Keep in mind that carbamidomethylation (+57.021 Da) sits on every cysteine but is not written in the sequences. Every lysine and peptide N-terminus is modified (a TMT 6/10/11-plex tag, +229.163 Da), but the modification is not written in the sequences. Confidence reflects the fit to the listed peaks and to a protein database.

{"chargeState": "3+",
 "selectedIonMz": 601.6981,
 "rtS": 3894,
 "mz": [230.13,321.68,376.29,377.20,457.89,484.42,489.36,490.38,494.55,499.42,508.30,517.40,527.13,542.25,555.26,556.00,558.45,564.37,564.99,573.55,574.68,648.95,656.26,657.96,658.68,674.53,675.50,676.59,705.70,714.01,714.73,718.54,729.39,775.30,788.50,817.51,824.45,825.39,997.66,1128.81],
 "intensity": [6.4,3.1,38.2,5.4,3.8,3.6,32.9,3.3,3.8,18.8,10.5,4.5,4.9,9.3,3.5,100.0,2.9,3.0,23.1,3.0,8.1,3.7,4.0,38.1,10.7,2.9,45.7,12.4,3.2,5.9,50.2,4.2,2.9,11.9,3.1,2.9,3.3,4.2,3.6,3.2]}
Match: LSEAVGGATIWLK
P(correct): 90%
Formula: C78[13C]8H141N17[15N]2O22 | Monoisotopic mass: 1802.0708 Da | Error: +0.9 ppm | Share of listed intensity explained: 81% | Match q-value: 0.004 | Organism: Pelagomonas calceolata | Neutral mass: 1802.072 Da
Assignments: y1 = 376.29, y1 13C = 377.20, b8^2+ = 457.89, y2 = 489.36, y2 13C = 490.38, b9-H2O^2+ = 499.42, b9^2+ = 508.30, b3-NH3 = 542.25, b10-H2O^2+ = 556.00, b10^2+ = 564.99, b11-H2O^2+ = 648.95, b11^2+ = 657.96, y3 = 675.50, y3 13C = 676.59, b12^2+ = 714.73, b5 = 729.39, y4 = 788.50, b7-H2O = 825.39, b9-H2O = 997.66, b10 = 1128.81

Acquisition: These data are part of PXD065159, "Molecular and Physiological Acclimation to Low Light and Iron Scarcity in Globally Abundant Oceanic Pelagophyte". Sample organism: Pelagomonas calceolata. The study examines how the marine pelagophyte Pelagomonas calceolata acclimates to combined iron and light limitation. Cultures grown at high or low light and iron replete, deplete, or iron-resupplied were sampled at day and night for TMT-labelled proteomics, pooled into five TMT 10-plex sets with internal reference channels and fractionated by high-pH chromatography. Recorded for this sample: strain: CCMP1756; material: cells; medium: Aquil synthetic seawater; mixed conditions: iron replete, deplete and resupply at high and low light, day and night, plus pooled reference; fraction: 9. Digestion: trypsin. Acquisition: CID on LTQ Orbitrap Velos. Fragment m/z values are accurate only to about 0.5.